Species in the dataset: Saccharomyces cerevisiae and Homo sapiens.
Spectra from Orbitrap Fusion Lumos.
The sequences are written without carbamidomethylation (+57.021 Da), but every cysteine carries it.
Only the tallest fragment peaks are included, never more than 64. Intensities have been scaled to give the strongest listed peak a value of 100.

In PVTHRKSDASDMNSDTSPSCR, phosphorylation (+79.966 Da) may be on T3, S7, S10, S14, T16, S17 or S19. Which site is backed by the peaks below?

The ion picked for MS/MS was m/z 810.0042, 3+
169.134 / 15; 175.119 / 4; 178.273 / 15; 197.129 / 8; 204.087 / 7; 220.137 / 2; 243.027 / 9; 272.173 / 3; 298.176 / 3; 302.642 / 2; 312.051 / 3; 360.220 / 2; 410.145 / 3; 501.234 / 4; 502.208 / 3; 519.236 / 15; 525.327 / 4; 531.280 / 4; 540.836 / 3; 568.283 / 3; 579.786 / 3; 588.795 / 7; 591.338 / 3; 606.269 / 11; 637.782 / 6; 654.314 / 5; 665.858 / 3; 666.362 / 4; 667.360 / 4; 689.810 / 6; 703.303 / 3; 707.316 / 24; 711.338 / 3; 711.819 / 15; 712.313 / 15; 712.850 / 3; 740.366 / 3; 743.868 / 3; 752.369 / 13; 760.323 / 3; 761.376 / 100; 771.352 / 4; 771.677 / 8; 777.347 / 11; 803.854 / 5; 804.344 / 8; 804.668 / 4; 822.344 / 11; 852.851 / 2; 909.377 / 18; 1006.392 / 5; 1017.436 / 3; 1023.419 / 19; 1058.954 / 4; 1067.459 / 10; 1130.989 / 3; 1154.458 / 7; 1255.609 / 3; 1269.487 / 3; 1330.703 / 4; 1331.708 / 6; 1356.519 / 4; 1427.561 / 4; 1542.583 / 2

Checked against y12+ at 1356.519, y13+ at 1427.561 and y14+ at 1542.583: S7 fits, no fit for S10. Agreement with b3+ at 298.176, b6++ at 360.220 and b5+ at 591.338 is found for S7 but not for T3. Take y8+ at 909.377, y9+ at 1023.419 and y10+ at 1154.458: this evidence fits S7 and not S14. The modified residue is S7: PVTHRKS(ph)DASDMNSDTSPSCR.

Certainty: 95%
Peak assignments: 175.119 is y1+, 519.236 is y4+, 606.269 is y5+, 707.316 is y6+, 822.344 is y7+, 909.377 is y8+, 1023.419 is y9+, 1154.458 is y10+, 1269.487 is y11+, 1356.519 is y12+, 1427.561 is y13+, 1542.583 is y14+, 197.129 is b2+, 298.176 is b3+, 591.338 is b5+, 360.220 is b6++, 501.234 is b8++, 637.782 is b11++, 703.303 is b12++, 760.323 is b13++, 502.208 is y4-NH3+, 1006.392 is y9-NH3+, 1067.459 is y19-H3PO4++, 531.280 is b10-H3PO4++, 588.795 is b11-H3PO4++, 654.314 is b12-H3PO4++, 711.338 is b13-H3PO4++, 169.134 is a2+, 777.347 is parent-H3PO4+++